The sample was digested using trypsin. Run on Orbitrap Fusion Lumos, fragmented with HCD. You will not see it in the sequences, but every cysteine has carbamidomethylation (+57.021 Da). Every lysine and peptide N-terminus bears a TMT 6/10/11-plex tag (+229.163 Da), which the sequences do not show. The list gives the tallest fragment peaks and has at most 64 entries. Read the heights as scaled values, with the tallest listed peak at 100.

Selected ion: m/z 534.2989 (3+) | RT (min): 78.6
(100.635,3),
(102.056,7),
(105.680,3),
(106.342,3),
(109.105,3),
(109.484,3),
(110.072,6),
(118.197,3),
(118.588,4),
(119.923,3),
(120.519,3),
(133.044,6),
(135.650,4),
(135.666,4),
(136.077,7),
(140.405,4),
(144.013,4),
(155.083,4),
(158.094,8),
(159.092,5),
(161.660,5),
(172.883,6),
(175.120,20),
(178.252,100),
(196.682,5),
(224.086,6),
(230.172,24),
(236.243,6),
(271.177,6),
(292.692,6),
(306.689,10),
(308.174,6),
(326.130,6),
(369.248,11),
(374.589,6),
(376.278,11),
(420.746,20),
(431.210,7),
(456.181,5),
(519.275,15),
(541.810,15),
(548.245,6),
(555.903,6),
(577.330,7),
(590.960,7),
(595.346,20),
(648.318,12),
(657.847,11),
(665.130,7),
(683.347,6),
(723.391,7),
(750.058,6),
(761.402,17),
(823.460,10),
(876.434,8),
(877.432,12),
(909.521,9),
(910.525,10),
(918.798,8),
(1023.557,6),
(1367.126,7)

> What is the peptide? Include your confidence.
{"RPEIDLEACIR": "confident, 99%"}

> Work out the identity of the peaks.
102.06,imm(E)
133.04,imm(C(cam))
158.09,y1-NH3
175.12,y1
230.17,cleaved tag
271.18,y2-NH3
306.69,b3^2
420.75,b5^2
431.21,y3-NH3
519.28,y4
541.81,b7^2
577.33,b8^2
595.35,b3-NH3
648.32,y5
761.40,y6
823.46,b5-NH3
876.43,y7

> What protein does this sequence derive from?
4Fe-4S ferredoxin-type domain-containing protein (Dhaf_0829, B8FX06), residues 346 to 356.

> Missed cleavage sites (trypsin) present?
No.